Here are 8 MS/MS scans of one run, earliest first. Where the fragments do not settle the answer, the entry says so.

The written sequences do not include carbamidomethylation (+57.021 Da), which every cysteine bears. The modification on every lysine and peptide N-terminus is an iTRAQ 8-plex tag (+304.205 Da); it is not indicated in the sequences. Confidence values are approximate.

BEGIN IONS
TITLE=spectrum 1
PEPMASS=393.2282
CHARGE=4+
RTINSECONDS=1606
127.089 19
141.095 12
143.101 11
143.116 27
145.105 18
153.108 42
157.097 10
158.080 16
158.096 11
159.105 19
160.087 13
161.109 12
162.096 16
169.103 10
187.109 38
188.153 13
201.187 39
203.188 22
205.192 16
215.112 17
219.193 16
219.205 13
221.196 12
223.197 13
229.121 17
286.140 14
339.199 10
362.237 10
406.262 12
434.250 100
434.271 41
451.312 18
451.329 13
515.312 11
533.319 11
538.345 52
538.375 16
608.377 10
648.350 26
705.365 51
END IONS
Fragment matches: {"434.250": "b1+", "538.345": "y2+", "705.365": "b4+", "648.350": "b3+", "451.312": "y1+", "286.140": "internal DGL", "515.312": "b2-H2O+", "533.319": "b2+"}
Proposed sequence: EVDGLDVSK
Estimated confidence: secure
Elemental formula: C54[13C]14H116N16[15N]2O23 | Bond coverage: 6 of 8 | Source protein: AAA+ ATPase domain-containing protein (DYNC1H1, A0ABI7XU61) | Taxon: Felis catus | Residues whose order the peaks leave open: L5-V7

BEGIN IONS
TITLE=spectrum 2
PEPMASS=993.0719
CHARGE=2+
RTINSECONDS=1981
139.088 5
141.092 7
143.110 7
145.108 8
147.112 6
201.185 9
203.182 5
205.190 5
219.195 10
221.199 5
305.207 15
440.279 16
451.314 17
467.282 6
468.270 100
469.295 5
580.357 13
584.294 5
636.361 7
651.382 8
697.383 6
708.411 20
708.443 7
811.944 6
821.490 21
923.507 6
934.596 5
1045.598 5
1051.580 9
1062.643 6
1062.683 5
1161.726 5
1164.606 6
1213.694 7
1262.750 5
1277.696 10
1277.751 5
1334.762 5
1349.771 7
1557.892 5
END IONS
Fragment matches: {"468.270": "b1+", "821.490": "y5+", "708.411": "y4+", "451.314": "y1+", "440.279": "a1+", "580.357": "y2+", "1051.580": "b7+", "651.382": "y3+", "636.361": "b3+", "1349.771": "y10+", "923.507": "b6+", "1062.643": "y7+", "1045.598": "y7-NH3+", "1262.750": "y9+", "934.596": "y6+", "1161.726": "y8+", "1334.762": "b10+", "1277.751": "b9+"}
Proposed sequence: YPASTVQILGAEK
Estimated confidence: secure
Elemental formula: C76[13C]14H149N21[15N]2O26 | Bond coverage: 11 of 12 | Source protein: Nucleolar protein 56 (NOP56, A0ABI7Z0S6) | Taxon: Felis catus | Residues whose order the peaks leave open: P2-A3

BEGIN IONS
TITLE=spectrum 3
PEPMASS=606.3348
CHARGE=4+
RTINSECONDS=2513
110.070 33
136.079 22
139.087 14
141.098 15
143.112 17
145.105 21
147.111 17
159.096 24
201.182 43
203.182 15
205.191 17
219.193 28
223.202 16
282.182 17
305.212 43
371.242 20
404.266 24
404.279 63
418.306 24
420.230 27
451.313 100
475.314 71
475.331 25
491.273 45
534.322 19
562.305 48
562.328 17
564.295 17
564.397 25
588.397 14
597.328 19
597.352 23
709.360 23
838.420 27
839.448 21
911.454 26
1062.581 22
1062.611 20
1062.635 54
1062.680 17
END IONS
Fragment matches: {"475.314": "b2+", "404.279": "b1+", "1062.635": "y10-CH4SO+", "305.212": "whole tag", "110.070": "immonium H", "371.242": "y3-CH4SO+", "588.397": "b3+"}
Proposed sequence: VAIQLNDTHPALAIPELM(ox)R
Estimated confidence: uncertain

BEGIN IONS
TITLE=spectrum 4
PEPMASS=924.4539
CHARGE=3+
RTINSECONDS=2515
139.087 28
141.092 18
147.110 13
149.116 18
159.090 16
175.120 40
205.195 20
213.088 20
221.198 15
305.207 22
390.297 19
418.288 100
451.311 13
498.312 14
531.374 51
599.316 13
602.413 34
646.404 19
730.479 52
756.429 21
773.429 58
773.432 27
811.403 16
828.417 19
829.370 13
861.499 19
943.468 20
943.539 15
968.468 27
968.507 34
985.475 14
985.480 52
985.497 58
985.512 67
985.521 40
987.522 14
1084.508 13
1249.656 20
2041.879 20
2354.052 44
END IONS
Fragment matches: {"418.288": "b1+", "985.512": "y8+", "773.429": "y6+", "730.479": "b4+", "531.374": "b2+", "2354.052": "y20+", "175.120": "y1+", "602.413": "b3+", "968.468": "y8-NH3+", "2041.879": "y17+", "1249.656": "b9+", "861.499": "b5+", "390.297": "a1+", "498.312": "y4-NH3+"}
Proposed sequence: ILAQMTGTEYMQDPDEEALRR
Estimated confidence: probable
Elemental formula: C110[13C]7H191N32[15N]O40S2 | Bond coverage: 9 of 20 | Source protein: LIM domain binding 3 (LDB3, A0ABI7WLY9) | Taxon: Felis catus | Residues whose order the peaks leave open: T6-E9, Y10-D13, P14-D15, E16-R20

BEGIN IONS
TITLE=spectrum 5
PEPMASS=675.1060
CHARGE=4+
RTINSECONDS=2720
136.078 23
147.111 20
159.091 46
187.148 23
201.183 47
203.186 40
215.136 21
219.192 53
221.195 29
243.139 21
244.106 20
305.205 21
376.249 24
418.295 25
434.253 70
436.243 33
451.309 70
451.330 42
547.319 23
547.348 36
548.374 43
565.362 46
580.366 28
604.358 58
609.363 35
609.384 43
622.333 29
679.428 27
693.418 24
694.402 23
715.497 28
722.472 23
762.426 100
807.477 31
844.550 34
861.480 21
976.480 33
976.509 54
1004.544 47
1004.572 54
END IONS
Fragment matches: {"434.253": "b1+", "604.358": "b3+", "976.509": "b6+", "159.091": "immonium W", "609.384": "y3+", "547.348": "b2+", "722.472": "y4+", "861.480": "b5+"}
Proposed sequence: EIGWADVGGWTGQGGSILGTK
Estimated confidence: probable
Elemental formula: C107[13C]14H189N31[15N]2O36 | Bond coverage: 7 of 20 | Source protein: ATP-dependent 6-phosphofructokinase (PFKP, A0ABI7YTJ9) | Taxon: Felis catus | Residues whose order the peaks leave open: W4-A5, V7-I17, G19-K21

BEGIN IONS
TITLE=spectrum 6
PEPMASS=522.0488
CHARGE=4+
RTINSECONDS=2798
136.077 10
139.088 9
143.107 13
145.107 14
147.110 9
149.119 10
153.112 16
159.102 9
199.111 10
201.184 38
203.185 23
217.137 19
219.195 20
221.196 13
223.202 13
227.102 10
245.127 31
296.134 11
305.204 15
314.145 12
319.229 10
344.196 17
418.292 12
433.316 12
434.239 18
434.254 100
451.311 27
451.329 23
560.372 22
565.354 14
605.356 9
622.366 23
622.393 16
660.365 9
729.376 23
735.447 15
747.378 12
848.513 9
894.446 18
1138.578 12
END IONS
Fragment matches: {"434.254": "b1+", "451.311": "y1+", "729.376": "b4-H2O+", "894.446": "b5+", "344.196": "internal PFV", "622.393": "y3+", "565.354": "y2+", "747.378": "b4+", "1138.578": "b7+", "605.356": "y3-NH3+"}
Proposed sequence: EPESFPFVILGNK
Estimated confidence: secure
Elemental formula: C84[13C]14H153N21[15N]2O26 | Bond coverage: 7 of 12 | Source protein: small monomeric GTPase (RAB9A, A0ABI7VY79) | Taxon: Felis catus | Residues whose order the peaks leave open: P2-S4, P6-F7, V8-L10

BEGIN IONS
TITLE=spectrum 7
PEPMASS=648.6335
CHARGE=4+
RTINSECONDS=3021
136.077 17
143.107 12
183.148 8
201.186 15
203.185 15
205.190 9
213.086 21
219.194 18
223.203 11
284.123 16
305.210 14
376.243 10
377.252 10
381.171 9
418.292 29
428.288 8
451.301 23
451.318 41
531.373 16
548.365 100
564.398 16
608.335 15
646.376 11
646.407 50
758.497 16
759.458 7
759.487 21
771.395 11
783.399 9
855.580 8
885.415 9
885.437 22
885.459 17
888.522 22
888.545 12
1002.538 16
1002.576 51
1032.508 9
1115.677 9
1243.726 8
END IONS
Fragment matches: {"548.365": "y2+", "1002.576": "b6+", "646.407": "b3+", "451.318": "y1+", "418.292": "b1+", "213.086": "internal PD", "759.487": "b4+", "531.373": "b2+", "284.123": "internal PDA", "758.497": "y4+", "305.210": "whole tag", "888.545": "b5+", "1115.677": "b7+", "428.288": "y5++", "1243.726": "b8+"}
Proposed sequence: LLDLENIQIPDAPPPIPK
Estimated confidence: secure
Elemental formula: C106[13C]14H199N27[15N]2O33 | Bond coverage: 12 of 17 | Source protein: ELMO domain-containing protein (ELMO1, A0ABI7WGA2) | Taxon: Felis catus | Residues whose order the peaks leave open: I9-P13, P15-I16

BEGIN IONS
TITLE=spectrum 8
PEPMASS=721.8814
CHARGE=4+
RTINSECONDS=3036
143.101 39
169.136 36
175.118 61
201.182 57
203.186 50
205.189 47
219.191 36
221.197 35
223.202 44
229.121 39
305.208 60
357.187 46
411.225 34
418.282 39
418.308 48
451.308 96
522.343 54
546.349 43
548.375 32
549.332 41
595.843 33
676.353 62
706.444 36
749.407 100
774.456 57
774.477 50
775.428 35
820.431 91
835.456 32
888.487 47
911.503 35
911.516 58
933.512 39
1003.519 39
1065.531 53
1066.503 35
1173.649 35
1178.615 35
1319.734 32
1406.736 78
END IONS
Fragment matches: {"676.353": "y5+", "175.118": "y1+", "911.516": "b5+", "774.456": "b4+", "888.487": "y7+", "546.349": "b2+", "1003.519": "y8+", "775.428": "y6+", "1173.649": "y10+", "595.843": "b8-H2O++", "1319.734": "b9-H2O+"}
Proposed sequence: LQVEHPVTECITGLDLVQEMIR
Estimated confidence: probable
Elemental formula: C118[13C]7H210N33[15N]O39S2 | Bond coverage: 9 of 21 | Source protein: Propionyl-CoA carboxylase alpha chain, mitochondrial (PCCA, A0ABI7WMW2) | Taxon: Felis catus | Residues whose order the peaks leave open: L1-Q2, V3-E4, P6-T12, G13-L14, Q18-I21

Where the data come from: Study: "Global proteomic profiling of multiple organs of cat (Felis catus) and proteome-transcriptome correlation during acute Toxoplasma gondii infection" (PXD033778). In terms of species, the sample is from Felis catus. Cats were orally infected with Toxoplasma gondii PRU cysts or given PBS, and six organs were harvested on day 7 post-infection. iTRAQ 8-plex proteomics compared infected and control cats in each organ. Recorded for this sample: time: 7 days post-infection. Cleaved with trypsin. Spectrometer: TripleTOF 5600.